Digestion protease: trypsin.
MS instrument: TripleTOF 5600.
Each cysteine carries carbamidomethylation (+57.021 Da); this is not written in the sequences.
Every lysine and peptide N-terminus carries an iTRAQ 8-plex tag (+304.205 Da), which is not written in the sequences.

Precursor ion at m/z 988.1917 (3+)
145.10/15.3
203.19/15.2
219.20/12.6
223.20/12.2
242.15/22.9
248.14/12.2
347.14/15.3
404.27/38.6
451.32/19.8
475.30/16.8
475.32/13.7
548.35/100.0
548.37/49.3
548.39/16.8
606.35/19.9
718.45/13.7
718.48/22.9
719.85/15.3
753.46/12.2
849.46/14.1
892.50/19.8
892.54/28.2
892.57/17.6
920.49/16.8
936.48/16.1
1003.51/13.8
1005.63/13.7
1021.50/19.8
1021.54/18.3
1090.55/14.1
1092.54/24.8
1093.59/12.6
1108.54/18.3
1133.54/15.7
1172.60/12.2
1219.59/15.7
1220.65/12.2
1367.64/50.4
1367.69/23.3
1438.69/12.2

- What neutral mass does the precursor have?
  (m/z − 1.00728) × 3 = 2961.553 Da.

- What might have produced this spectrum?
  VAMQDATAQM[+15.9949]AMLQFISSGLPK (good); VAM[+15.9949]QDATAQMAMLQFISSGLPK (speculative)
Same sequence; the site is what is uncertain.

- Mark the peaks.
  451.32: y1
548.37: y2
718.48: y4
892.54: y6
1005.63: y7
404.27: b1
475.32: b2
606.35: b3
920.49: b6
1021.54: b7
1220.65: b9
1367.64: b10
1438.69: b11
1003.51: b7-H2O